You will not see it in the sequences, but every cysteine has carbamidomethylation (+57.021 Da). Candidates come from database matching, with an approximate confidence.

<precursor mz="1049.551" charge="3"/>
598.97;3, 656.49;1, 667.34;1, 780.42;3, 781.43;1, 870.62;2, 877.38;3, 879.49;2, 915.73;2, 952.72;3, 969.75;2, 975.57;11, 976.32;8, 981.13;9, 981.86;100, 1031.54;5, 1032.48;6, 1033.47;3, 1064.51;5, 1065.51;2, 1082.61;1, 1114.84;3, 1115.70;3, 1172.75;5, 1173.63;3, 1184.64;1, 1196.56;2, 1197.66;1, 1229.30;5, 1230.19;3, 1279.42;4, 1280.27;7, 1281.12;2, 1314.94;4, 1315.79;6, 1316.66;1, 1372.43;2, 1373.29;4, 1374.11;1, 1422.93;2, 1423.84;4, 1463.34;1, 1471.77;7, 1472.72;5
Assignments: 780.42 = y6; 1064.51 = y9 +GQV; 598.97 = y10 2+ +K(+4.03); 870.62 = y14 2+; 1172.75 = y19 2+; 1229.30 = y20 2+ +L; 1471.77 = y25 2+; 981.86 = y25 3+; 975.57 = y25-H2O 3+ or b17 2+; 781.43 = y6 13C; 1065.51 = y9 13C
Hits:
- GFPTDATLDDIK(+4.03)EWLEDK(+4.03)GQVLNIQMR(+6.02): 0.99
Molecular formula: C132[13C]6H210[2H]8N36O45S; Bond coverage: 7 of 26; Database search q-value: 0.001; Protein match: Lupus La protein (SSB, P05455); Protein positions: 117-143; Species: Homo sapiens

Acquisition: The biological material was derived from Homo sapiens. Sample conditions: strain: 293T; material: cell lysate; extract: streptavidin affinity purification. Protease: trypsin. Data acquired on LTQ Orbitrap Velos. Low-resolution MS/MS; allow 0.5 m/z on fragment masses.